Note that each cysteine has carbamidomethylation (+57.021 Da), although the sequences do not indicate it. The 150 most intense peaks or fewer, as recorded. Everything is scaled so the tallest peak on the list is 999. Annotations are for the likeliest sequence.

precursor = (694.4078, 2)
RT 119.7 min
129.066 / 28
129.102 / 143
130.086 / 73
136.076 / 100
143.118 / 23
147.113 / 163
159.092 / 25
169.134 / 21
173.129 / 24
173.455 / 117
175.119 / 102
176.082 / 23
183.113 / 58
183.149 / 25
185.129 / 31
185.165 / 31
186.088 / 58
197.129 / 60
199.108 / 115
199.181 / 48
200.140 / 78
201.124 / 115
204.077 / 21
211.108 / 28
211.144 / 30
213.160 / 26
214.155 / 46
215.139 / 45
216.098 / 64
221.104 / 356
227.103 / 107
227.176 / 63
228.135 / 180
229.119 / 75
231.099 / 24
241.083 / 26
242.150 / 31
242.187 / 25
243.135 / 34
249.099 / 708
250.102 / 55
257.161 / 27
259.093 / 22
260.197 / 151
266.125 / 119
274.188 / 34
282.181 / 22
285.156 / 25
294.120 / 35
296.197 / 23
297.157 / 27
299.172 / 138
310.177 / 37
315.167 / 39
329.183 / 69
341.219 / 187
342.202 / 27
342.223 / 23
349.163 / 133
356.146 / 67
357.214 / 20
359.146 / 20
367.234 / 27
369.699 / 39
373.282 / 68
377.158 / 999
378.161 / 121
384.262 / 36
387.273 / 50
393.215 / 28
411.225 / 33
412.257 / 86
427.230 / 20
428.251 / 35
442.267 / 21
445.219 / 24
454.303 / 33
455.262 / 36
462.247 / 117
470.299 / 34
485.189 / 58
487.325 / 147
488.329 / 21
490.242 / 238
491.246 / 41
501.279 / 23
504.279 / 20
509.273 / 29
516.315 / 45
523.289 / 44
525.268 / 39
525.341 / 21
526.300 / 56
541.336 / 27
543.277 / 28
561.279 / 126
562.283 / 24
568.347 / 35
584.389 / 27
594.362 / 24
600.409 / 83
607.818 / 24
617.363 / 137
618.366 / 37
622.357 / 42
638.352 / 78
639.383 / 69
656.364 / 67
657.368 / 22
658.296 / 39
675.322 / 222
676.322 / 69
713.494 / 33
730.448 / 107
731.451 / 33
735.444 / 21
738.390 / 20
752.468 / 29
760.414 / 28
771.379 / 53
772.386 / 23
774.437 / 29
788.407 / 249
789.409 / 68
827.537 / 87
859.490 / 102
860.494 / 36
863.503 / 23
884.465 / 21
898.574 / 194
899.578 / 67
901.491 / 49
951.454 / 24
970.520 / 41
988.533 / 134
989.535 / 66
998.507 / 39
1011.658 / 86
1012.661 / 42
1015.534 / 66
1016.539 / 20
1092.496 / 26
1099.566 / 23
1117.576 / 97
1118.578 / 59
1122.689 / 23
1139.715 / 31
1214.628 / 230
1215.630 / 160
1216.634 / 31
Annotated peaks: [(147.113, "y1"), (260.197, "y2"), (373.282, "y3"), (487.325, "y4"), (600.409, "y5"), (713.494, "y6"), (827.537, "y7"), (898.574, "y8"), (1011.658, "y9"), (1139.715, "y10"), (249.099, "b2"), (377.158, "b3"), (490.242, "b4"), (561.279, "b5"), (675.322, "b6"), (788.407, "b7"), (901.491, "b8"), (1015.534, "b9"), (129.102, "y1-H2O"), (130.086, "y1-NH3"), (242.187, "y2-H2O"), (470.299, "y4-NH3"), (1122.689, "y10-NH3"), (359.146, "b3-H2O"), (658.296, "b6-NH3"), (771.379, "b7-NH3"), (884.465, "b8-NH3"), (998.507, "b9-NH3"), (221.104, "a2"), (349.163, "a3"), (462.247, "a4"), (760.414, "a7"), (185.129, "int(IA)"), (186.088, "int(AN)"), (199.181, "int(II-CO)"), (200.140, "int(NI-CO)"), (214.155, "int(QI-CO)"), (227.176, "int(II)"), (228.135, "int(NI)"), (242.150, "int(QI)"), (266.125, "int(HQ)"), (299.172, "int(IAN)"), (341.219, "int(NII)"), (412.257, "int(IANI)"), (427.230, "int(QIAN)"), (454.303, "int(IINL)"), (455.262, "int(NIIN)"), (250.102, "b2+i"), (342.223, "int(NII)+i"), (378.161, "b3+i"), (488.329, "y4+i"), (491.246, "b4+i"), (562.283, "b5+i"), (676.322, "b6+i"), (772.386, "b7-NH3+i"), (789.409, "b7+i"), (899.578, "y8+i"), (1012.661, "y9+i"), (1016.539, "b9+i")]
Candidate peptides:
1. [Gln->pyro-Glu]-QHQIANIINLLK 99%
PTMs: cyclisation to pyroglutamate on the N-terminus
Formula: C63H106N18O17
Error: +2.0 ppm
Bond coverage: 10 of 11
Source protein: Ribosomal RNA small subunit methyltransferase I (rsmI, D5RD52)
Measured neutral mass: 1386.801 Da
Apparently also in the isolation window: EVVTNILVPEEELTEIVR, charge 3, m/z 694.72; its peaks: y1 175.119, b2 229.119, y2 274.188, y3 387.273, y4 516.315, b5 543.277, y5 617.363, b6 656.364, y6 730.448, y7 859.490, y8 988.533, y9 1117.576, y10 1214.628

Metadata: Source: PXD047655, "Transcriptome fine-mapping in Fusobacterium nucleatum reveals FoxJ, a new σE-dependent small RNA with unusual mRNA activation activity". The specimen is from Fusobacterium nucleatum subsp. nucleatum ATCC 23726. Enzyme used for proteolysis: trypsin. Which instrument and fragmentation? Orbitrap Fusion and HCD.